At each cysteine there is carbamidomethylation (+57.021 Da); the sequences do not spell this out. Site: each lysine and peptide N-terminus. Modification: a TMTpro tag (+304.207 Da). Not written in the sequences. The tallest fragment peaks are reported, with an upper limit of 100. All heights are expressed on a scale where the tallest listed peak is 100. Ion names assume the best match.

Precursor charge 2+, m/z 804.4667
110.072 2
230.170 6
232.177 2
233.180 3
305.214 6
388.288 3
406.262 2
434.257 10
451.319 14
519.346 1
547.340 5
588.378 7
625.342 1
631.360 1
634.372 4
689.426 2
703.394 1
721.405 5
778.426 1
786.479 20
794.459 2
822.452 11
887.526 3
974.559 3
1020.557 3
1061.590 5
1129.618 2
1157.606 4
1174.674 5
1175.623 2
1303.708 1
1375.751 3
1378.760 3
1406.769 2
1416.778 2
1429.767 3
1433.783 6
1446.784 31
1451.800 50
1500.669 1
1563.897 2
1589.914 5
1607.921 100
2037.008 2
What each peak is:
- y1 +K, 451.319
- y2 +H, 588.378
- y3 +T, 689.426
- y4 +P, 786.479
- y5 +T, 887.526
- y6 +S, 974.559
- y7 +S, 1061.590
- y8 +L, 1174.674
- b1 +E, 434.257
- b2 +L, 547.340
- b3 +S, 634.372
- b4 +S, 721.405
- b5 +T, 822.452
- b7 +PT, 1020.557
- b8 +H, 1157.606
- b4-H2O, 703.394
- a1, 406.262
- a2, 519.346
- a5, 794.459
- a8, 1129.618
- precursor, 1607.921
- imm H, 110.072
- intact tag, 305.214
Candidate: ELSSTPTHK 99%
Mods: only the fixed ones
Molecular formula: C58[13C]14H120N14[15N]4O22
Bond coverage: 8 of 8
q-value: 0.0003
From protein: Myomesin-3 (MYOM3, A0A9F2N3M7)
Protein's organism: Python bivittatus
Precursor neutral mass: 1606.919 Da
Order taken from the database: none

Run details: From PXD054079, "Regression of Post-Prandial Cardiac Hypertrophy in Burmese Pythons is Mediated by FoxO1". This sample is of Python bivittatus origin. The sample: material: heart ventricle tissue; mixed: pooled feeding timepoints (TMT multiplex). Protease for the digest: trypsin. Data were collected on Q Exactive HF-X. Note that fragments of known charge are reported as if singly charged.